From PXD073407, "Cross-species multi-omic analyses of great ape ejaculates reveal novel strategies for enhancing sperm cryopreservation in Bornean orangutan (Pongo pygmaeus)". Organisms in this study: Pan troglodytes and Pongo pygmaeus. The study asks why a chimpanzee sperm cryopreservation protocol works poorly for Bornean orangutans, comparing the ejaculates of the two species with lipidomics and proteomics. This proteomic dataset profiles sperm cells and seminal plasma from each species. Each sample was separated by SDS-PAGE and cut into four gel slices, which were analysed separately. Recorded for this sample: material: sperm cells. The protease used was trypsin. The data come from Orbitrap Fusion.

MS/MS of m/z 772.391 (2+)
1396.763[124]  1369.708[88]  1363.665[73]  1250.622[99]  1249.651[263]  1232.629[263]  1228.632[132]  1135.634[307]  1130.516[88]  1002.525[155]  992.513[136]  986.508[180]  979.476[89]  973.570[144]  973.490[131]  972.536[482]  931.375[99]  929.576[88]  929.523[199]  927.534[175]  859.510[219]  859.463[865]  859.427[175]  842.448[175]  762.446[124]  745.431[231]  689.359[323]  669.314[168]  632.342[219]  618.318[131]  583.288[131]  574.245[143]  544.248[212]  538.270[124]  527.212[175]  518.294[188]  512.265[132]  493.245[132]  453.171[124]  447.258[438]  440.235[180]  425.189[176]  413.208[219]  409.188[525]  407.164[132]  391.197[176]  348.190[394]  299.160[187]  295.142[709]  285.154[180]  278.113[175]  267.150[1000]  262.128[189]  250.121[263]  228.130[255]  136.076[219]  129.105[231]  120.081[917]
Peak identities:
348.19 y3 +SNK
447.26 y4 +V
518.29 y5 +A
632.34 y6 +N
745.43 y7 +L
859.46 y8 +N
972.54 y9 +I
1249.65 y11 +NY
295.14 b2 +FF
409.19 b3 +N
842.45 y8-NH3
1232.63 y11-NH3
267.15 a2
250.12 int NY-CO
278.11 int NY
285.15 int NAV
391.20 int NYI
538.27 int FNYI
120.08 Imm-F
136.08 Imm-Y
Suggested sequence: FFNYINLNAVSNK
Estimated probability: 99%
PTMs: none | Elemental formula: C72H106N18O20 | Calculated mass: 1542.7831 Da | Explained intensity: 56% | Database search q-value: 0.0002 | Order not fixed by the main ion series: S11-K13